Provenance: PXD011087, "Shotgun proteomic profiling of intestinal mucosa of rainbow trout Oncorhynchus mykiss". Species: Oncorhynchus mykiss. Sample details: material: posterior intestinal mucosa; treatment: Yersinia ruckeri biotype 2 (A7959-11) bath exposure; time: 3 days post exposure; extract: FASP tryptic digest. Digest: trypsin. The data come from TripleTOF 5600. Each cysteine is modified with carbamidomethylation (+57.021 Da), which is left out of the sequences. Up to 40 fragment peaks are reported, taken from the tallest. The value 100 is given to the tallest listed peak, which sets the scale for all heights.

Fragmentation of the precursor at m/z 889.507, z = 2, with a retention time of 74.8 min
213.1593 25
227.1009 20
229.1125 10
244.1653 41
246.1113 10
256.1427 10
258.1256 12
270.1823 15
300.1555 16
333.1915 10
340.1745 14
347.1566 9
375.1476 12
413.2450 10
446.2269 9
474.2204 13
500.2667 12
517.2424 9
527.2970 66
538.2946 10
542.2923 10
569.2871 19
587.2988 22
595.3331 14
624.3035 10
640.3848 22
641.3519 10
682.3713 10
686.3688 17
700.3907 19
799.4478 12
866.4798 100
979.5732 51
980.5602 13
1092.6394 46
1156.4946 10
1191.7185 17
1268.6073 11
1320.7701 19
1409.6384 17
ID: LVSSAEVLLPELPWPK 99%
Modifications: none; Formula: C85H136N18O23; Monoisotopic mass: 1777.0026 Da; Matched intensity: 64%; Bond coverage: 9 of 15; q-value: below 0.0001; Neutral mass: 1776.999 Da; Order not shown by the fragments: L1-V2, S3-A5, P10-E11, P13-W14, P15-K16
Identified fragments: y7 at 866.4798; y4 at 527.2970; y8 at 979.5732; y9 at 1092.6394; y2 at 244.1653; b2 at 213.1593; y5 at 640.3848; b6 at 587.2988; int. PE at 227.1009; b6-H2O at 569.2871; y11 at 1320.7701; y10 at 1191.7185; b7 at 686.3688; int. AEV at 300.1555; int. SSAE at 375.1476; b8 at 799.4478